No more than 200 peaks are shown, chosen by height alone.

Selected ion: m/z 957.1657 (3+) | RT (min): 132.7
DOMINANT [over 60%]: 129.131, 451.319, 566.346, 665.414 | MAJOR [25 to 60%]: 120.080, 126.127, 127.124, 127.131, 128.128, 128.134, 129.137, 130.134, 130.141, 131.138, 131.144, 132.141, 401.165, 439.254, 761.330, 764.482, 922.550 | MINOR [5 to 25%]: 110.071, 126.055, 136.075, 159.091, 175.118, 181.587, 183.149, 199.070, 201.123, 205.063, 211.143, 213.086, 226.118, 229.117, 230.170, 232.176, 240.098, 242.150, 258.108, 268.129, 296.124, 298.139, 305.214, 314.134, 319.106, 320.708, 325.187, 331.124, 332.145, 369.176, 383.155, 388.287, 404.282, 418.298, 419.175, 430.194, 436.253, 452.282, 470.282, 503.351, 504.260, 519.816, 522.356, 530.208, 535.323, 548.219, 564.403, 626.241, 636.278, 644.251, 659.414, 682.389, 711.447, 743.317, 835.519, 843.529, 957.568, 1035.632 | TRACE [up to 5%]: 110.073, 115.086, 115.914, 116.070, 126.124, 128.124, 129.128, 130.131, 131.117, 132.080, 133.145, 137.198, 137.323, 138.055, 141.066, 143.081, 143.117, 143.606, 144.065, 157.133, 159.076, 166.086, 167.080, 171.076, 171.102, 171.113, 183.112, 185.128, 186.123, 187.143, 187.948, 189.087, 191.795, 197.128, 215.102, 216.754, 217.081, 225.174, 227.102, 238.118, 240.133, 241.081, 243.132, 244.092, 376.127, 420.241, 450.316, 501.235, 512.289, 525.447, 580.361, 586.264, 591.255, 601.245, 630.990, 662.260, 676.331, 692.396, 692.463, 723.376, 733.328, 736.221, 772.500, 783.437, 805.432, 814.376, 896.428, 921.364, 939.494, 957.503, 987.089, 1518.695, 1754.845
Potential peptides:
#1 (ac)-TSTSENVLFGM(ox)GNPLLDISAVVDK(tmtpro) 0.99
Modifications: acetylation on the N-terminus, oxidation on M11 and a TMTpro tag on K24 | Chemical formula: C119[13C]7H206N28[15N]2O43S | Precursor error: +0.0 ppm | Explained intensity: 70% | Backbone bonds with an ion: 13 of 23 | Protein: Isoform 2 of Adenosine kinase (Adk, P55264-2) | Precursor neutral mass: 2868.475 Da
Annotation: 451.319 is y1 | 566.346 is y2 | 665.414 is y3 | 764.482 is y4 | 835.519 is y5 | 922.550 is y6 | 1035.632 is y7 | 144.065 is b1 | 332.145 is b3 | 419.175 is b4 | 548.219 is b5 | 662.260 is b6 | 761.330 is b7 | 213.086 is b2-H2O | 314.134 is b3-H2O | 401.165 is b4-H2O | 530.208 is b5-H2O | 644.251 is b6-H2O | 743.317 is b7-H2O | 116.070 is a1 | 141.066 is int SA-H2O | 143.117 is int AV-CO | 159.076 is int SA | 171.076 is int ST-H2O | 171.113 is int AV | 183.112 is int IS-H2O | 183.149 is int PL-CO | 189.087 is int ST | 199.070 is int SE-H2O | 201.123 is int IS | 205.063 is int GM(ox) | 211.143 is int PL | 215.102 is int VD | 217.081 is int SE | 229.117 is int LD | 244.092 is int EN | 319.106 is int M(ox)GN | 325.187 is int NPL | 331.124 is int SEN | 376.127 is int GM(ox)GN | 430.194 is int SENV | 439.254 is int PLLD | 120.080 is immonium F | 305.214 is whole tag | 126.124 is reporter | 126.127 is reporter | 127.124 is reporter | 127.131 is reporter | 128.124 is reporter | 128.128 is reporter | 128.134 is reporter | 129.128 is reporter | 129.131 is reporter | 129.137 is reporter | 130.131 is reporter | 130.134 is reporter | 130.141 is reporter | 131.138 is reporter | 131.144 is reporter | 132.141 is reporter | 133.145 is reporter

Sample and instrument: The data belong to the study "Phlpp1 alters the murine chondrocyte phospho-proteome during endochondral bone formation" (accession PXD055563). Origin (species): Mus musculus. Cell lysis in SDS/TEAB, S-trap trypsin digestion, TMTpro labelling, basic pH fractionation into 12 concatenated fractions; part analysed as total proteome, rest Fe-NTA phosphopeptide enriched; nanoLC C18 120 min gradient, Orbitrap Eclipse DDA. The proteins underwent trypsin digestion.